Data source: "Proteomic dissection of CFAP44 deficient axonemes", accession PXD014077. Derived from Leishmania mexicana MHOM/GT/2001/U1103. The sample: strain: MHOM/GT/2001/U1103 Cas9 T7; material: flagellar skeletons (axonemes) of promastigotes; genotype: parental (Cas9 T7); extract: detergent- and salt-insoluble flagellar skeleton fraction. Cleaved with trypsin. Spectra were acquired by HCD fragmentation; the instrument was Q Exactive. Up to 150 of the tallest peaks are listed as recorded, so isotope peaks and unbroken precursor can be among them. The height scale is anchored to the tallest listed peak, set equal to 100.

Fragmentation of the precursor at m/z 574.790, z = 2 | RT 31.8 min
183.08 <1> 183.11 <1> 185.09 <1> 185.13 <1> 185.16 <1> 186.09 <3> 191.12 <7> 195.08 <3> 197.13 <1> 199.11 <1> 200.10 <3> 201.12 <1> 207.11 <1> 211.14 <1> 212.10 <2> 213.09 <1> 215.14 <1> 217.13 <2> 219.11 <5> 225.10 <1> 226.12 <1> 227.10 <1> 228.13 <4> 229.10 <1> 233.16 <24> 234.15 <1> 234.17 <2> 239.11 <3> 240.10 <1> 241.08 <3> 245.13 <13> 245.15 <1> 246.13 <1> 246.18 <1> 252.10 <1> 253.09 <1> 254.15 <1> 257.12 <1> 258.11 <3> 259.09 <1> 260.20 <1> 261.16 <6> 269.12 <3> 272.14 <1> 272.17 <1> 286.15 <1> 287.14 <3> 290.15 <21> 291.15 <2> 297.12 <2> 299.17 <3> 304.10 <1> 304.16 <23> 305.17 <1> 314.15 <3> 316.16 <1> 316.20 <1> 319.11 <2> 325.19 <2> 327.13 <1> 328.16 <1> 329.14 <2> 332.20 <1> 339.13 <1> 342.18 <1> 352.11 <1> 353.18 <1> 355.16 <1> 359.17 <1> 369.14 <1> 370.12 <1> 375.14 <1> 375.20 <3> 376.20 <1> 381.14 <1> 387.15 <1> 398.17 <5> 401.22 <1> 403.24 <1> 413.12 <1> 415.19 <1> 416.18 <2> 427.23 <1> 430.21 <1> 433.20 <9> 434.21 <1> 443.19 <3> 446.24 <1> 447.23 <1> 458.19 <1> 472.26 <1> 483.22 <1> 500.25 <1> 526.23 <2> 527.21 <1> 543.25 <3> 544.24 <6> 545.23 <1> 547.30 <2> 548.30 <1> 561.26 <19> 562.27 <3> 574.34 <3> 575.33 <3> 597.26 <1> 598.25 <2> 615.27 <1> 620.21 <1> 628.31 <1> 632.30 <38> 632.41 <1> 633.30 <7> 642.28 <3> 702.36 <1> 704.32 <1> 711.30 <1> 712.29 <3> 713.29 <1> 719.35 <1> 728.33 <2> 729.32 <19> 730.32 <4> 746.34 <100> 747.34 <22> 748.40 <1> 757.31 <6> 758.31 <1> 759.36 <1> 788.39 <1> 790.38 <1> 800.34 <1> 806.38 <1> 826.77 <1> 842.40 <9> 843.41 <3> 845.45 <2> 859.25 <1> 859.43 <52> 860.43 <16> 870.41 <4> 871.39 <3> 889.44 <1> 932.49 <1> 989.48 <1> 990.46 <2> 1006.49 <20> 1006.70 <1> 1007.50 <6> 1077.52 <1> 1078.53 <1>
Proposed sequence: AAFLNAQEER
Certainty: 99%
Mods: none; Bonds covered: 7 of 9; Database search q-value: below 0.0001; From protein: Uncharacterized protein (LMXM_09_0520, E9AMQ3); Species: Leishmania mexicana; Neutral mass: 1147.565 Da; Order not shown by the fragments: E9-R10
Fragment ions: 186.09 is int. NA, 191.12 is int. AF-CO, 200.10 is int. AQ, 219.11 is int. AF, 228.13 is int. LN, 233.16 is int. FL-CO, 234.17 is int. FL-CO isotope, 240.10 is int. QE-H2O, 241.08 is int. EE-H2O, 258.11 is int. QE, 259.09 is int. EE, 261.16 is int. FL, 272.14 is b(3)-H2O, 286.15 is y(2)-H2O, 287.14 is y(2)-NH3, 290.15 is b(3), 291.15 is b(3) isotope, 299.17 is int. LNA, 304.16 is y(2), 305.17 is y(2) isotope, 314.15 is int. NAQ, 329.14 is int. AQE, 332.20 is int. AFL, 369.14 is int. QEE-H2O, 375.20 is int. FLN, 376.20 is int. FLN isotope, 387.15 is int. QEE, 403.24 is b(4), 415.19 is y(3)-H2O, 416.18 is y(3)-NH3, 427.23 is int. LNAQ, 433.20 is y(3), 434.21 is y(3) isotope, 443.19 is int. NAQE, 446.24 is int. AFLN, 458.19 is int. AQEE, 500.25 is b(5)-NH3, 543.25 is y(4)-H2O, 544.24 is y(4)-NH3, 561.26 is y(4), 562.27 is y(4) isotope, 615.27 is y(5)-NH3, 632.30 is y(5), 633.30 is y(5) isotope, 728.33 is y(6)-H2O, 729.32 is y(6)-NH3, 730.32 is y(6)-NH3 isotope, 746.34 is y(6), 747.34 is y(6) isotope, 842.40 is y(7)-NH3, 843.41 is y(7)-NH3 isotope, 859.43 is y(7), 860.43 is y(7) isotope, 989.48 is y(8)-NH3, 1006.49 is y(8), 1007.50 is y(8) isotope